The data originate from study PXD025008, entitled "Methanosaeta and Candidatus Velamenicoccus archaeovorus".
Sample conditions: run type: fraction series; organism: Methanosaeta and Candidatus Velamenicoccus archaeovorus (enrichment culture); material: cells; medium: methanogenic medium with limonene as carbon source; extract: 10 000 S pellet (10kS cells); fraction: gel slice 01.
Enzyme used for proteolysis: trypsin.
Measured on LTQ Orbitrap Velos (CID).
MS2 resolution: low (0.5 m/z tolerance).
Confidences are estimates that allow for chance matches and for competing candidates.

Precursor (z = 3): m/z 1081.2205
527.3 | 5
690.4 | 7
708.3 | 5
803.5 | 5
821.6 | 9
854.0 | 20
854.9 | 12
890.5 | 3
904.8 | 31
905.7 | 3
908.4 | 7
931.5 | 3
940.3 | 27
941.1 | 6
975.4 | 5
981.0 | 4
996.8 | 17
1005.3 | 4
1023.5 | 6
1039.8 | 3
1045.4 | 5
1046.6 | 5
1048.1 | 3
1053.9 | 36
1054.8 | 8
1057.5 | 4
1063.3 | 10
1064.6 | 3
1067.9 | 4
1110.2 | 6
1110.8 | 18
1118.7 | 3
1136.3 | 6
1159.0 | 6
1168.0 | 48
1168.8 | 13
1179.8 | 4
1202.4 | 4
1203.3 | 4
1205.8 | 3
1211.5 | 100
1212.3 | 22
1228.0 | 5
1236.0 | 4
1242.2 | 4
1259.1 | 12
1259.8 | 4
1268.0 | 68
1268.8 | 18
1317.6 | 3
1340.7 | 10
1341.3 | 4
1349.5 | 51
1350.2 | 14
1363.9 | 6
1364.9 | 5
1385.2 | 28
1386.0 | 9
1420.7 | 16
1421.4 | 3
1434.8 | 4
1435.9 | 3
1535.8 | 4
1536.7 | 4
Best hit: DDATAAYLSDLNLATPALEDIVHQM[Oxidation]IGLVR (prob. 90%)
Mods: oxidation on M25; Molecular formula: C141H229N37O48S; Theoretical neutral mass: 3240.6336 Da; Backbone bonds with an ion: 13 of 29; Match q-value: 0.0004; Measured neutral mass: 3240.640 Da; Order not shown by the fragments: D1-T4, P16-H23, Q24-R30
Annotated peaks: y15 2+ 854.0 | y16 2+ 904.8 | y17 2+ 940.3 | y18 2+ 996.8 | y19 2+ 1053.9 | y20 2+ 1110.2 | y21 2+ 1168.0 | y22 2+ 1211.5 | y23 2+ 1268.0 | y24 2+ 1349.5 | y25 2+ 1385.2 | y26 2+ 1420.7 | b7 708.3 | b8 821.6 | b9 908.4 | b10 1023.5 | b14 1434.8 | b15 1535.8 | b23 2+ 1205.8 | b6-H2O 527.3 | b7-H2O 690.4 | b10-H2O 1005.3 | y23-H2O 2+ or y23-NH3 2+ 1259.1 | y24-NH3 2+ or y24-H2O 2+ 1340.7 | b14 iso1 1435.9 | b15 iso1 1536.7